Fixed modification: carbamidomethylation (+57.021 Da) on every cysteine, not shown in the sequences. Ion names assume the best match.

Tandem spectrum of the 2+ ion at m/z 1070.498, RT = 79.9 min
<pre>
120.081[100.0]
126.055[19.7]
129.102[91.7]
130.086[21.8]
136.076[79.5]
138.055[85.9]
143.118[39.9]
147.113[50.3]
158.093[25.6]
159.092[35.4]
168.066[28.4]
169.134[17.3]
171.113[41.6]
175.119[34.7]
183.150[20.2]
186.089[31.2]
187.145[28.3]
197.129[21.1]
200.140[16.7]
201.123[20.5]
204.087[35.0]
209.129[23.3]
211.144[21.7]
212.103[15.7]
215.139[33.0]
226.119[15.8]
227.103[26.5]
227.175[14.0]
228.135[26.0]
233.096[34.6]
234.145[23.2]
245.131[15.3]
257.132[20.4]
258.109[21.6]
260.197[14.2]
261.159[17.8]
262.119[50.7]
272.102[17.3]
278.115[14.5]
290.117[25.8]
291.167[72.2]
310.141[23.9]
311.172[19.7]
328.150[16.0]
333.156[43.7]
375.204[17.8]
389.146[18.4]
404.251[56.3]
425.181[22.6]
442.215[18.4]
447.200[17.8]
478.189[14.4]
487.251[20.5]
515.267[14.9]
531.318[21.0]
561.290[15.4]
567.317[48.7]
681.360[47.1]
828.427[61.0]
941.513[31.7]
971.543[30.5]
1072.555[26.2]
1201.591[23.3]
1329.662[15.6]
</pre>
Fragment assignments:
y1 +K	147.113
y2 +S	234.145
y3 +G	291.167
y4 +L	404.251
y5 +Y	567.317
y6 +N	681.360
y7 +F	828.427
y8 +I	941.513
y9 +M	1072.555
y10 +E	1201.591
y11 +Q	1329.662
b2 +GL	171.113
y1-H2O	129.102
y1-NH3	130.086
b5-H2O	442.215
a2	143.118
internal MTG	290.117
internal IFN	375.204
internal FNY	425.181
Imm-F	120.081
Imm-Y	136.076
Best match: GLMTGMGYQEMIFNYLGSK
ID confidence: almost certain
PTMs: none
Calculated monoisotopic mass: 2138.9839 Da
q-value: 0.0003
From protein: Phenylalanine--tRNA ligase beta subunit (pheT, Q73LD8)
Position in protein: 402-420
Organism: Treponema denticola
Observed mass: 2138.981 Da

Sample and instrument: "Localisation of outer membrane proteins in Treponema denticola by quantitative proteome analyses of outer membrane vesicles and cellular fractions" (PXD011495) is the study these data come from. The sample material stems from Treponema denticola ATCC 35405. Recorded for this sample: strain: ATCC 35405. Digestion: trypsin. Tandem mass spectra were obtained on Q Exactive by means of HCD fragmentation.